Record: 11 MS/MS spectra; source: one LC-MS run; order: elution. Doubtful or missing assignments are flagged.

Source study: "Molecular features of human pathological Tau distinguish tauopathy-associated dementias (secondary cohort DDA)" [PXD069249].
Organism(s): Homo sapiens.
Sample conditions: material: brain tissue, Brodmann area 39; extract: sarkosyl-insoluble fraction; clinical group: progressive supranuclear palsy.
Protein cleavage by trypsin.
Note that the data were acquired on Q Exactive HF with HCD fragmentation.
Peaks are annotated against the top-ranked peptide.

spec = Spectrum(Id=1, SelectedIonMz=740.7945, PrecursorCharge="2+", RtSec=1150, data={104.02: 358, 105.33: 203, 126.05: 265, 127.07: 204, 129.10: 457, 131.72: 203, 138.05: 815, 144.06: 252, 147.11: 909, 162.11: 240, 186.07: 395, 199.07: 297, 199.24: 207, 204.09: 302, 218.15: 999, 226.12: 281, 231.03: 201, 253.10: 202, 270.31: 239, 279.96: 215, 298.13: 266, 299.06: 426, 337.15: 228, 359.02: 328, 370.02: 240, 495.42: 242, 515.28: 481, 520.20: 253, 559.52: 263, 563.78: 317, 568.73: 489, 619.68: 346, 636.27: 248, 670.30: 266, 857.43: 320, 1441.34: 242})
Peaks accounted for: no assignments
Best candidate: unknown

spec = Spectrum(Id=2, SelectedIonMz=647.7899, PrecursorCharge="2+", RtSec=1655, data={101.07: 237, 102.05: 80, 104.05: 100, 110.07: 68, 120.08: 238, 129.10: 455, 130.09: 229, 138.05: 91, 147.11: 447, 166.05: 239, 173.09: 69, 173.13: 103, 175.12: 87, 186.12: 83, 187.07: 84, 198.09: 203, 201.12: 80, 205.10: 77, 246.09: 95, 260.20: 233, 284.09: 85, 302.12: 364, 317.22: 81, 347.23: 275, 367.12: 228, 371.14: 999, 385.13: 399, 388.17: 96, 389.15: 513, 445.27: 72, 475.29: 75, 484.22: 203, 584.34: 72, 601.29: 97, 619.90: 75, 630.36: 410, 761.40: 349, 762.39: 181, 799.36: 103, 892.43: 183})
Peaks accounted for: {"147.11": "y1", "317.22": "y3", "445.27": "y4", "630.36": "y6", "761.40": "y7", "892.43": "y8", "187.07": "b2", "129.10": "y1-18", "130.09": "y1-17", "201.12": "y2-17", "284.09": "b3-18", "385.13": "b4-18", "102.05": "a1", "101.07": "Imm-Q", "104.05": "Imm-M"}
Best candidate: EGDTMMGQQVAK, 0.99

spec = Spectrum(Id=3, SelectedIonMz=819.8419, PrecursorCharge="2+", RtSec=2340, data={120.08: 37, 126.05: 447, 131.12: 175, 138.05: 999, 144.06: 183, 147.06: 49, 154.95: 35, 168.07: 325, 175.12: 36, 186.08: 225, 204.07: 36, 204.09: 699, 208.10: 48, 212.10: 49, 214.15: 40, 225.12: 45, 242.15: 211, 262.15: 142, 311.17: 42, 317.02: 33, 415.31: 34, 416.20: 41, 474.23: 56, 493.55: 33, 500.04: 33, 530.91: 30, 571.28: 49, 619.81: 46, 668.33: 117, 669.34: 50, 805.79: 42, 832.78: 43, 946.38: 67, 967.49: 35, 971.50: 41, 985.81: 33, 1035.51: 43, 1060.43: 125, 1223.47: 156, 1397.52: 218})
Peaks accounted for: {"175.12": "y1", "1223.47": "y10", "1397.52": "y11", "242.15": "b2", "416.20": "b3", "225.12": "b2-17", "214.15": "a2"}
Best candidate: LQC[Propionamide]QC[Propionamide]QNGGTC[Propionamide]DR, 0.90

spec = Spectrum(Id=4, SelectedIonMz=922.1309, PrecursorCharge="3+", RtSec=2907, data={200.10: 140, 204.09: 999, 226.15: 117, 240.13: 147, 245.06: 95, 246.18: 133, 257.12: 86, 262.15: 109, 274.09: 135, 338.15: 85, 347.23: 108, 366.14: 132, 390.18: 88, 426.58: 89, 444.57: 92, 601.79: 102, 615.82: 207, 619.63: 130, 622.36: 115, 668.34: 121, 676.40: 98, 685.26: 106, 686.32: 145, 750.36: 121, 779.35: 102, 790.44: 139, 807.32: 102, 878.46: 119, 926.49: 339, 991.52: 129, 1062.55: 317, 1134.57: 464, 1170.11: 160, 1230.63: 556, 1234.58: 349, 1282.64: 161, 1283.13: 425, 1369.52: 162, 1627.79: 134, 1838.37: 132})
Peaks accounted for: no assignments
Best candidate: not identified

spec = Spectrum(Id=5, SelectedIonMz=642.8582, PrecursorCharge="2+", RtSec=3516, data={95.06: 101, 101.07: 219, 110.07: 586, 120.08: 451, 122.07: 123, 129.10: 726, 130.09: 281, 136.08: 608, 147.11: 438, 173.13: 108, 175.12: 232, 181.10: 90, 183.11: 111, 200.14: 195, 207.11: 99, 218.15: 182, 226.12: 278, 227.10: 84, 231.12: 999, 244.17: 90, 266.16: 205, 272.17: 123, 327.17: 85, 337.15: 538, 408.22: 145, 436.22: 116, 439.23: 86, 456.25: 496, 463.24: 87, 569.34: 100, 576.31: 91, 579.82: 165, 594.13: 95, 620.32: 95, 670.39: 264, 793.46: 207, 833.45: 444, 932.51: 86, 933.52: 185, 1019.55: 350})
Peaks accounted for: {"147.11": "y1", "218.15": "y2", "793.46": "y7", "1019.55": "y9", "266.16": "b2", "129.10": "y1-18", "130.09": "y1-17", "200.14": "y2-18", "463.24": "int. PFFA", "576.31": "int. PFFAL", "110.07": "Imm-H", "120.08": "Imm-F"}
Best candidate: KHPEPFFALAK, 0.90
Looks chimeric with: EPQVYTLPPSR, charge 2, m/z 643.84; its peaks: y1 175.12, b2 227.10, y4 456.25, y5 569.34, y6 670.39, y7 833.45

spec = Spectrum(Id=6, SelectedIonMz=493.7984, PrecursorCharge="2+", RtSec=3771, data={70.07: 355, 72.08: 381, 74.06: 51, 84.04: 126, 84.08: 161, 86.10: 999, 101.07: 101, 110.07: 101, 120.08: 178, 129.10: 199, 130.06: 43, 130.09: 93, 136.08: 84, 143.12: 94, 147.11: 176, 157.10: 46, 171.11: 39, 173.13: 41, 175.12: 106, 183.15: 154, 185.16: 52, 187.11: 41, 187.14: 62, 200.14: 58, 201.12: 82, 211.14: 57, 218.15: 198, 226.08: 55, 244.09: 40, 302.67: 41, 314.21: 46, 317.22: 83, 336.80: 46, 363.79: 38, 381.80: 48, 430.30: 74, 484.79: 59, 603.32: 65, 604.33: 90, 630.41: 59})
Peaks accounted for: {"147.11": "y1", "430.30": "y4", "244.09": "b2", "129.10": "y1-18", "130.09": "y1-17", "226.08": "b2-18", "484.79": "precursor-18^2", "314.21": "int. SLL", "84.04": "Imm-E-18", "84.08": "Imm-K-17", "86.10": "Imm-L/I"}
Best candidate: NESLLGLIK, 0.45; alternatively LSLDQALVK, 0.10
Different peptides fit this precursor.

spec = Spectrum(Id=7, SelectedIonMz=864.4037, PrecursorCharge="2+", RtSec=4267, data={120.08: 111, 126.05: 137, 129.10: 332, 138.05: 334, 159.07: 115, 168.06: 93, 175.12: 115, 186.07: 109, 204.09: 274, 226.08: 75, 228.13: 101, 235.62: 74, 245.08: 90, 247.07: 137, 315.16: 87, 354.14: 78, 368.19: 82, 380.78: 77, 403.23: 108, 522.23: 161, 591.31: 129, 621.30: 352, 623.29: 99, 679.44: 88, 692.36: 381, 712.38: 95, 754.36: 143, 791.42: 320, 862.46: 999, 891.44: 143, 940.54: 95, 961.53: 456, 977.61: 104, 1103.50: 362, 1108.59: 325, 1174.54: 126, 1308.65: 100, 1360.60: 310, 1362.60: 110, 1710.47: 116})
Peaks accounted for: no assignments
Best candidate: no confident match

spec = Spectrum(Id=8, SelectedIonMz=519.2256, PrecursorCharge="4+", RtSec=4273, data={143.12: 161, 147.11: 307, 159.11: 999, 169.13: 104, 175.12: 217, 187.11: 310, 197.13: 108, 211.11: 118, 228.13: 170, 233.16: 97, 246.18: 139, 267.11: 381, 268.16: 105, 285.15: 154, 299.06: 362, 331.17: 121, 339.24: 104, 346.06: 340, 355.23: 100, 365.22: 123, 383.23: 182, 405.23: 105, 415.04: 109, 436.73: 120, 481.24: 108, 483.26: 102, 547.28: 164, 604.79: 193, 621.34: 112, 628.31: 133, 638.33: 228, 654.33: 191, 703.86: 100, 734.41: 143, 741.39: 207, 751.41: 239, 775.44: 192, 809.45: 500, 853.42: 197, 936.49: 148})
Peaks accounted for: no assignments
Best candidate: no peptide assigned

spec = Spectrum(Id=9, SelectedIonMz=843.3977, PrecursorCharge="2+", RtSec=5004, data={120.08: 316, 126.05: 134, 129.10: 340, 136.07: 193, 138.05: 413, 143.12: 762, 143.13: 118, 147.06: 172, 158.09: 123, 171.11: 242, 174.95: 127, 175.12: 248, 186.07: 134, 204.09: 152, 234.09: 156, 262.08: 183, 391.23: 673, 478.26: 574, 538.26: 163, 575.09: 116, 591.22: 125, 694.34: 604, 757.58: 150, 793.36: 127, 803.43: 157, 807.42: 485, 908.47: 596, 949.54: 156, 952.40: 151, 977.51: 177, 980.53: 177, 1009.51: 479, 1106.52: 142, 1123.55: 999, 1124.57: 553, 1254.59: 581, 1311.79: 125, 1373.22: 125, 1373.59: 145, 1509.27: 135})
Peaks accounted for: {"391.23": "y3", "478.26": "y4", "694.34": "y6", "807.42": "y7", "908.47": "y8", "1009.51": "y9", "1123.55": "y10", "1254.59": "y11", "171.11": "b2", "129.10": "y1-18", "1106.52": "y10-17", "143.12": "a2", "234.09": "int. SC[Propionamide]-28", "262.08": "int. SC[Propionamide]", "120.08": "Imm-F"}
Best candidate: GISC[Propionamide]MNTTLSESPFK, 0.99

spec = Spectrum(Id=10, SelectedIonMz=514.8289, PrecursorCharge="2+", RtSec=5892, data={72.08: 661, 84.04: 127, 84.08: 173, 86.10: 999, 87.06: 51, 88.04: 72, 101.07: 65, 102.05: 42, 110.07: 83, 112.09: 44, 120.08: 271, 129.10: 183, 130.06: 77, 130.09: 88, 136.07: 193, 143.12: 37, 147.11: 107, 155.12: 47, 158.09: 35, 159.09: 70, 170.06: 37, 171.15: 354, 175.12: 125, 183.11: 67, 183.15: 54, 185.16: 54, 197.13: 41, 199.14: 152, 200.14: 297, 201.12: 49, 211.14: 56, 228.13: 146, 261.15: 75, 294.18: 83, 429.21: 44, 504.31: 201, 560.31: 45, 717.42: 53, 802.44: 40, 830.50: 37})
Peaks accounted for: {"147.11": "y1", "294.18": "y2", "504.31": "y4", "717.42": "y6", "830.50": "y7", "199.14": "b2", "129.10": "y1-18", "130.09": "y1-17", "171.15": "a2", "183.15": "int. PI-28", "197.13": "int. VP", "200.14": "int. IN-28", "211.14": "int. PI", "228.13": "int. IN", "72.08": "Imm-V", "84.08": "Imm-K-17", "86.10": "Imm-L/I", "87.06": "Imm-N", "120.08": "Imm-F"}
Best candidate: VVINVPIFK, 0.99

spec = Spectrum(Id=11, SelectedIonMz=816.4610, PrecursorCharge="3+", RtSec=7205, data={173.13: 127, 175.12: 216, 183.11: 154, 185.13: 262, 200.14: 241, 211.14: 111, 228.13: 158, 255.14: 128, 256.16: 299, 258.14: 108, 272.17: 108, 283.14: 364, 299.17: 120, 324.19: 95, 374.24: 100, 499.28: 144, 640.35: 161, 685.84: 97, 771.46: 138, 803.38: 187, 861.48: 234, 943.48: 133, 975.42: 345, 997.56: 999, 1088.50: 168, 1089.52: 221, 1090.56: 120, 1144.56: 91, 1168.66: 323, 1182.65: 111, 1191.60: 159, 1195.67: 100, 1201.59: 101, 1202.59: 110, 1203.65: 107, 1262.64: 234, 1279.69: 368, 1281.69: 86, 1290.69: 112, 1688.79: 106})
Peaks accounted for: {"175.12": "y1", "771.46": "y6", "997.56": "y8", "499.28": "y8^2", "1279.69": "y11", "640.35": "y11^2", "211.14": "b2", "861.48": "b8", "1168.66": "b11", "283.14": "int. PGQ"}
Best candidate: LPLALHDTPPIPGQPEEIQLLR, 0.90
Looks chimeric with: QVLGQMVIDEELLGDGHSYSPR, charge 3, m/z 815.07; its peaks: b2 228.13, y2 272.17, y7 803.38, y9 975.42, y10 1088.50, y11 1201.59